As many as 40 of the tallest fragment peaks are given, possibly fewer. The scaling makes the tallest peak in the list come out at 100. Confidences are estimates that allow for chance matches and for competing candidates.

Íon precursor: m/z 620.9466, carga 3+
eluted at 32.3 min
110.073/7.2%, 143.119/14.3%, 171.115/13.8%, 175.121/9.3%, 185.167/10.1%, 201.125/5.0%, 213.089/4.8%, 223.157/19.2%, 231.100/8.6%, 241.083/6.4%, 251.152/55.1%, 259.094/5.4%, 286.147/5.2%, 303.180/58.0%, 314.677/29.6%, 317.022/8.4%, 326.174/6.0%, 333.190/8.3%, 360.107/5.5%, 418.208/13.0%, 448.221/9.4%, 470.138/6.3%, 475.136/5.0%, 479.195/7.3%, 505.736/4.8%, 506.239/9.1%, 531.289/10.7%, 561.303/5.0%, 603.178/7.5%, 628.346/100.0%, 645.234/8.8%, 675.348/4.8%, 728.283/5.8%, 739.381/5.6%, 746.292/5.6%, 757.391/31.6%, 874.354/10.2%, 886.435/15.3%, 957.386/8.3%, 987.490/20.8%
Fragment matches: 175.12 y1 +R, 303.18 y2 +Q, 418.21 y3 +D, 531.29 y4 +L, 628.35 y5 +P, 314.68 y5++, 757.39 y6 +E, 886.44 y7 +E, 987.49 y8 +T, 171.12 b2 +VA, 746.29 b7, 874.35 b8 +Q, 739.38 y6-H2O, 728.28 b7-H2O, 957.39 b9-H2O, 143.12 a2, 213.09 int(TE-H2O), 231.10 int(TE), 241.08 int(EE-H2O), 259.09 int(EE), 326.17 int(PLD), 360.11 int(DDE), 475.14 int(DDED)
Likeliest peptide: VADDEDTQTEEPLDQR [99%]
Modified residues: none; Chemical formula: C74H117N21O35; Calculated monoisotopic mass: 1859.8021 Da; Mass error: +8.5 ppm; Bonds covered: 10 of 15; Protein match: Doublecortin domain-containing protein 2B (DCDC2B, A2VCK2); Taxon: Homo sapiens; Order not fixed by the main ion series: V1-A2, D3-T7

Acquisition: The material is from Homo sapiens. Fragmentation mode: HCD.